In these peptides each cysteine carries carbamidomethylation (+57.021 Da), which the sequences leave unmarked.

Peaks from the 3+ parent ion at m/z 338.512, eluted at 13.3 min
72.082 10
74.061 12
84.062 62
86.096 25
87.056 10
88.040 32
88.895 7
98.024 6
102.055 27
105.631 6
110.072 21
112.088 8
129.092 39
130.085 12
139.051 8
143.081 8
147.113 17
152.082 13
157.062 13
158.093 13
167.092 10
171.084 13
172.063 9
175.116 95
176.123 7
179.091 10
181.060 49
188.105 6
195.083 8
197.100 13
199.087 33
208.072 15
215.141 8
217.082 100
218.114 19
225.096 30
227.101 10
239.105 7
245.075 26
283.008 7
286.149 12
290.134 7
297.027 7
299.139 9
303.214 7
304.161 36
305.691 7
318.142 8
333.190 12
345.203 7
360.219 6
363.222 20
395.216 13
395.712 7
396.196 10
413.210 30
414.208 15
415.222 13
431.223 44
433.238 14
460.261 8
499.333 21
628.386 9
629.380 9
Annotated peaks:
175.116 → y_1 +R
303.214 → y_2 +K
395.216 → y_6^2
225.096 → b_2 +SH
158.093 → y_1-NH3
499.333 → y_4-CH4SO
363.222 → y_6-CH4SO^2
197.100 → a_2
86.096 → imm L/I
102.055 → imm E
110.072 → imm H
112.088 → imm R-NH3
Proposed sequence: SHPEM[Oxidation]IKR
Confidence: strong, 85%
Close rivals: none
PTMs: oxidation on M5 | Share of listed intensity explained: 25% | Backbone bonds with an ion: 3 of 7 | Protein's organism: Streptococcus pneumoniae | Order not shown by the fragments: S1-H2, P3-I6

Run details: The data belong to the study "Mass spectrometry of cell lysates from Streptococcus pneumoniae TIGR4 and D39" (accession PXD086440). Species in the dataset: Streptococcus pneumoniae TIGR4 and Streptococcus pneumoniae D39. Sample conditions: strain: D39; genotype: wild type; material: cell lysate; extract: size-exclusion fractions 4-5, >10 kDa, SDS-PAGE band. The proteins had been digested by trypsin. The instrument was Q Exactive HF.